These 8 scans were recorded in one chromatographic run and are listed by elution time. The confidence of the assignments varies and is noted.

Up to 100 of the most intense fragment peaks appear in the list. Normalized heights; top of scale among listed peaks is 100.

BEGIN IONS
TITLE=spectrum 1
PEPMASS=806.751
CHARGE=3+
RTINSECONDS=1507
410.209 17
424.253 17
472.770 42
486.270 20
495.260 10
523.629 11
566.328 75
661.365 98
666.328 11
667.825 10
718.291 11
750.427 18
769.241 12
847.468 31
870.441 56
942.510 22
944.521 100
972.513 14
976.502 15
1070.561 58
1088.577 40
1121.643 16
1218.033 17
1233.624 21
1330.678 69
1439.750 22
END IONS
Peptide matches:
* EPQKPVPPSQPS(fo)SSPPPSPPPQK 0.15
* EPQKPVPPSQPSS(fo)SPPPSPPPQK 0.15
* EPQKPVPPSQPSSS(fo)PPPSPPPQK 0.15
Fragment assignments, taking the likeliest candidate:
mz,ion
944.521,y9
661.365,b6-18
566.328,y5
1330.678,y13
1070.561,b10-18
870.441,y17^2
472.770,y9^2
1088.577,b10
847.468,y8
942.510,b9-18
1233.624,y12
750.427,y7
410.209,int. PPSQ

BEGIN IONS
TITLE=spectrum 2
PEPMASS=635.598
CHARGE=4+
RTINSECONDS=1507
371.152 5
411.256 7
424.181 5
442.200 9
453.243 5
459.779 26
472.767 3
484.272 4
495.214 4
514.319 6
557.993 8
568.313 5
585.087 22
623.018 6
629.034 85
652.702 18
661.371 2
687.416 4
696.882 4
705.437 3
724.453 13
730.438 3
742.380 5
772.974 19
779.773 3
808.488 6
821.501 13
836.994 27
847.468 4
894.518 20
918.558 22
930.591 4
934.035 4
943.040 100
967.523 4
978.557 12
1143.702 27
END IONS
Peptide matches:
* DSPAAAAAPDGATATKPKPPPIGPK(cam)R 0.70
Fragment assignments:
mz,ion
943.040,y18^2
629.034,y18^3
836.994,y16^2
1143.702,y10
459.779,y8^2
918.558,y8
585.087,y24^4
894.518,y17^2
772.974,y14^2
652.702,y19^3
724.453,y6
821.501,y7
978.557,y19^2
442.200,b5
411.256,y7^2
514.319,y4
808.488,y15^2
371.152,b4
424.181,b5-18
934.035,y18-18^2
495.214,b6-18
779.773,y24^3

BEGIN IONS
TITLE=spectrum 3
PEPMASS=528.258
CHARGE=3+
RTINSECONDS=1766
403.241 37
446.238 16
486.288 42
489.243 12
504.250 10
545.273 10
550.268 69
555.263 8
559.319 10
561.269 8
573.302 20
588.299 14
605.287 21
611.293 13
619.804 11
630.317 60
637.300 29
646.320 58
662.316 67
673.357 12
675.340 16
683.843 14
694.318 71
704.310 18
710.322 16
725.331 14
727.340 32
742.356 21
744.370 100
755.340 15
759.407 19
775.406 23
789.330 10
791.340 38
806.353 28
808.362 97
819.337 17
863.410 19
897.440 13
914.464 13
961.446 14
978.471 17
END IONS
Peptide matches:
* TDKP(ox)FGINGSM(ox)DLR 0.75
Fragment assignments:
mz,ion
744.370,y7-64
808.362,y7
694.318,y6
550.268,y4
662.316,b6
791.340,y7-17
637.300,y5
775.406,b7
605.287,b5
573.302,y5-64
978.471,y9
446.238,int. KP(ox)FG
675.340,y12-17^2
961.446,y9-17
683.843,y12^2
611.293,y11-17^2
619.804,y11^2
504.250,int. DKP(ox)F
545.273,int. P(ox)FGIN

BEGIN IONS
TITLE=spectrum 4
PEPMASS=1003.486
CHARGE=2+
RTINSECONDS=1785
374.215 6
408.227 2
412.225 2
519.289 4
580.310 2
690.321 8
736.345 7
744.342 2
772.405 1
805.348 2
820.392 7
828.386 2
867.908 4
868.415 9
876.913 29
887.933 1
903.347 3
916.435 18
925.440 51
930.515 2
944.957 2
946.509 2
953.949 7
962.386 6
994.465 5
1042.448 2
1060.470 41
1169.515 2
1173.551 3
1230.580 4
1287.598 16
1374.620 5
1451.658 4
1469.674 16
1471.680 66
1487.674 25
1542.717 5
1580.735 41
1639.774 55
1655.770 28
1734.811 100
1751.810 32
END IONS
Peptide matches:
* VGPP(ox)PAPSGGLPGTDNSDQAR 0.45
* VGPPP(ox)APSGGLPGTDNSDQAR 0.25
Fragment assignments, taking the likeliest candidate:
mz,ion
1734.811,y18-18
1471.680,y15
1639.774,y17
925.440,y19^2
1060.470,y10
876.913,y18^2
916.435,y19-18^2
1287.598,y13
690.321,y6
820.392,y17^2
736.345,y15^2
953.949,y20^2
374.215,y3
1374.620,y14
1542.717,y16
1230.580,y12
867.908,y18-18^2
1173.551,y11
944.957,y20-18^2
1042.448,y10-18
946.509,b11
805.348,y7

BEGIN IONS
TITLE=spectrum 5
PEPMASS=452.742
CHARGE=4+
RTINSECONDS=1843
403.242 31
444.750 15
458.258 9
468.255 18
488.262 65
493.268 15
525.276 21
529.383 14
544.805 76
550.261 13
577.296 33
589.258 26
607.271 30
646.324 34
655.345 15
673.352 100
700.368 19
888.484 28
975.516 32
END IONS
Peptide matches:
* YDLNTIISSKPK(cam)DEK 0.30
* YDLNTIISSKPKDE(cam)K 0.05
Fragment assignments, taking the likeliest candidate:
mz,ion
673.352,y5
544.805,y9^2
488.262,y8^2
975.516,y8
607.271,b5
888.484,y7
444.750,y7^2
655.345,y5-18

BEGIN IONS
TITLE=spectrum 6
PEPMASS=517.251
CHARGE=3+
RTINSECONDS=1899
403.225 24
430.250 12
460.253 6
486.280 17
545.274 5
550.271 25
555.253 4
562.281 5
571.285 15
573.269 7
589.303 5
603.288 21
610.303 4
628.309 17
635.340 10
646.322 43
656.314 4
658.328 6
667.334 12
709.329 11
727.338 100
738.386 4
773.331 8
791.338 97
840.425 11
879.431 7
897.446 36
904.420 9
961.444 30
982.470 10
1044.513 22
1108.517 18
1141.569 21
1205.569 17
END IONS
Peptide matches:
* TDKPFGIN(-nh3)GSM(ox)DLR 0.70
Fragment assignments:
mz,ion
727.338,y7-64
791.338,y7
646.322,b6
897.446,y9-64
961.444,y9
550.271,y4
1044.513,y10-64
1141.569,y11-64
603.288,y11^2
1108.517,y10
628.309,b6-18
1205.569,y11
571.285,b5-18
667.334,y12^2
840.425,y8-64
635.340,y12-64^2
982.470,b10-18
904.420,y8
773.331,y7-18
658.328,y12-18^2
589.303,b5

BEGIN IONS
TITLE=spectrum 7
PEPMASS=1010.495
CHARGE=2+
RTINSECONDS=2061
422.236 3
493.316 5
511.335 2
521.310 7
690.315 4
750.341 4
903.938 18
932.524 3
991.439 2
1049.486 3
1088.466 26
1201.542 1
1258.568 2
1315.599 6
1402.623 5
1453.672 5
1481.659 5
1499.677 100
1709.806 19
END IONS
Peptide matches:
* VGGPPLPSGGLPGT(fo)DNSDQAR 0.30
* VGGPPLPSGGLPGTDNS(fo)DQAR 0.05
Fragment assignments, taking the likeliest candidate:
mz,ion
1499.677,y15
1088.466,y10
1709.806,y17
903.938,y18^2
521.310,b6
1315.599,y13
1481.659,y15-18
493.316,a6
1402.623,y14
750.341,y15^2
690.315,y6
932.524,b11
1258.568,y12
1201.542,y11

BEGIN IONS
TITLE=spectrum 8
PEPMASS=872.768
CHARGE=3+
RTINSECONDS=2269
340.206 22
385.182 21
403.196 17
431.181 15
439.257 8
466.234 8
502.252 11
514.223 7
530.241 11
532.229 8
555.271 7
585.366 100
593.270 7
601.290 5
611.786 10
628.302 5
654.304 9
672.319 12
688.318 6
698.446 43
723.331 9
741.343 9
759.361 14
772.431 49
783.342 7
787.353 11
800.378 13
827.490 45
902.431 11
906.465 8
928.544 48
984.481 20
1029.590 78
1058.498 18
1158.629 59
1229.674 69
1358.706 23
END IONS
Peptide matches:
* ATTEVGEAPAT(fo)TTEAETTELPEIVK 0.10
* ATTEVGEAPATT(fo)TEAETTELPEIVK 0.10
* ATTEVGEAPATTT(fo)EAETTELPEIVK 0.10
Fragment assignments, taking the likeliest candidate:
mz,ion
585.366,y5
1029.590,y9
1229.674,y11
1158.629,y10
928.544,y8
827.490,y7
698.446,y6
1358.706,y12
431.181,int. TEAE
759.361,b8
502.252,b5
741.343,b8-18
439.257,int. PEIV
688.318,b7

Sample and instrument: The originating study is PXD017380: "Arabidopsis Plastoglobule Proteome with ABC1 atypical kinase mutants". Sample origin: Arabidopsis thaliana. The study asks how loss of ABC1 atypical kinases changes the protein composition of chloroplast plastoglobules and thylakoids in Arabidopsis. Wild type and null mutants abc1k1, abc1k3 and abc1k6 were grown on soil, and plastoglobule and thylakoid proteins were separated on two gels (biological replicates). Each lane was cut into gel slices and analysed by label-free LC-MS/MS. Enzyme: trypsin. Mass spectrometer used: Q Exactive.